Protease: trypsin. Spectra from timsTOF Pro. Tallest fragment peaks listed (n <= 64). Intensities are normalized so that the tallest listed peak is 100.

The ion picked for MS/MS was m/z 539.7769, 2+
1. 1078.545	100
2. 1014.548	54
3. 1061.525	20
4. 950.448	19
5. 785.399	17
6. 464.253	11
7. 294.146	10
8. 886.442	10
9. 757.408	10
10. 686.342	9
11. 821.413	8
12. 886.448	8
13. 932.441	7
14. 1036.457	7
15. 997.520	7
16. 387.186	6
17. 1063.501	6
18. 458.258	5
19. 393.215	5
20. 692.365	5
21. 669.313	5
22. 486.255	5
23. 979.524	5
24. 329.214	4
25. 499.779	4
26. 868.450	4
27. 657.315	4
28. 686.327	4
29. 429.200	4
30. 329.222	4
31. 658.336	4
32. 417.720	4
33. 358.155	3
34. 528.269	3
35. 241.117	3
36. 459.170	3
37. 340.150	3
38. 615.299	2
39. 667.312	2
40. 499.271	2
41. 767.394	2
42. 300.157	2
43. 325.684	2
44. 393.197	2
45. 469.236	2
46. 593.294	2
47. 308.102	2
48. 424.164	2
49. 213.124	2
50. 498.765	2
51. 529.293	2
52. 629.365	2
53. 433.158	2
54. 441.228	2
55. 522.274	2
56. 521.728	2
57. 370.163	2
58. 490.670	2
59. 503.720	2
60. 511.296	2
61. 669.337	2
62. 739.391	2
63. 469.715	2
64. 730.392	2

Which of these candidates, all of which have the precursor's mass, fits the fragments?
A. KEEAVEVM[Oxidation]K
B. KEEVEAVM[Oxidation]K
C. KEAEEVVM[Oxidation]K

KEEVEAVM[Oxidation]K (B). Matched ions (b and y): 9 for A, 13 for B and 7 for C.

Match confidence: 0.99
Identified fragments: 241.12 = b2-NH3, 294.15 = y2, 300.16 = int VEA, 370.16 = b3-NH3, 387.19 = b3, 393.22 = y3, 429.20 = int EVEA, 458.26 = a4, 464.25 = y4, 469.24 = b4-NH3, 486.26 = b4, 593.29 = y5, 615.30 = b5, 658.34 = a6, 669.31 = b6-NH3, 686.34 = b6, 692.37 = y6, 757.41 = a7, 767.39 = b7-H2O, 785.40 = b7, 821.41 = y7, 886.45 = y8-CH4SO, 932.44 = b8, 950.45 = y8, 1078.55 = parent